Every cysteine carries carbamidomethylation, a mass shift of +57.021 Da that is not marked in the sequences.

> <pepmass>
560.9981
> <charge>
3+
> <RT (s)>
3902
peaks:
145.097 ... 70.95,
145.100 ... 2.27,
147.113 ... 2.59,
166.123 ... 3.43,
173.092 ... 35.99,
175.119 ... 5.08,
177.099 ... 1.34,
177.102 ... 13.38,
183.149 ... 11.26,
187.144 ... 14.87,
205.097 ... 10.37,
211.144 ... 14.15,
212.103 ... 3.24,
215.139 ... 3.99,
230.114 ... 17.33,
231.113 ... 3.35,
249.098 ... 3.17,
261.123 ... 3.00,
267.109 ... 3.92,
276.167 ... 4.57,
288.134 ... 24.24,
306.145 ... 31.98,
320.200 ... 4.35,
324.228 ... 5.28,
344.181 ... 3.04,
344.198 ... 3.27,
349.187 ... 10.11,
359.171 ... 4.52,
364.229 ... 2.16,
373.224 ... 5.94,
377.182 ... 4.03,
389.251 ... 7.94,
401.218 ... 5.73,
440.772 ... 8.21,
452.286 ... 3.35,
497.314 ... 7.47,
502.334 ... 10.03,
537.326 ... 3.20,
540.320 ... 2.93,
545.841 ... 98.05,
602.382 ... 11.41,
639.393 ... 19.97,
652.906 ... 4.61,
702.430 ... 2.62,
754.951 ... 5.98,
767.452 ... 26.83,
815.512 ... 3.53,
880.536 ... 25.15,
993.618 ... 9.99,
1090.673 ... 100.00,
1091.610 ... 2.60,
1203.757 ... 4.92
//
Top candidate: TAGFTLPLLQHLITR
Assignment confidence: 0.99
Modifications: none | Calculated mass: 1679.9723 Da | Mass error: +0.1 ppm | Matched intensity: 92% | From protein: ATP-dependent RNA helicase RhlE (rhlE, P25888) | Residues whose order the peaks leave open: T1-A2
Marked peaks: 145.10 [a2] | 173.09 [b2] | 175.12 [y1] | 177.10 [int(GF-CO)] | 183.15 [int(LP-CO)] | 187.14 [int(TL-CO)] | 205.10 [int(GF)] | 211.14 [int(LP)] | 212.10 [b3-H2O] | 215.14 [int(TL)] | 230.11 [b3] | 276.17 [y2] | 288.13 [int(GFT-H2O)] | 306.15 [int(GFT)] | 320.20 [y5++] | 324.23 [int(LPL)] | 349.19 [a4] | 359.17 [b4-H2O] | 377.18 [b4] | 389.25 [y3] | 440.77 [y7++] | 452.29 [int(PLLQ)] | 497.31 [y8++] | 502.33 [y4] | 537.33 [y9-NH3++] | 545.84 [y9++] | 602.38 [y10++] | 639.39 [y5] | 652.91 [y11++] | 702.43 [int(PLLQHL)] | 754.95 [y13++] | 767.45 [y6] | 880.54 [y7] | 993.62 [y8] | 1090.67 [y9] | 1203.76 [y10]

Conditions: Organism of origin: Escherichia coli. The protein sample was treated with trypsin for digestion. MS used: Orbitrap Fusion Lumos.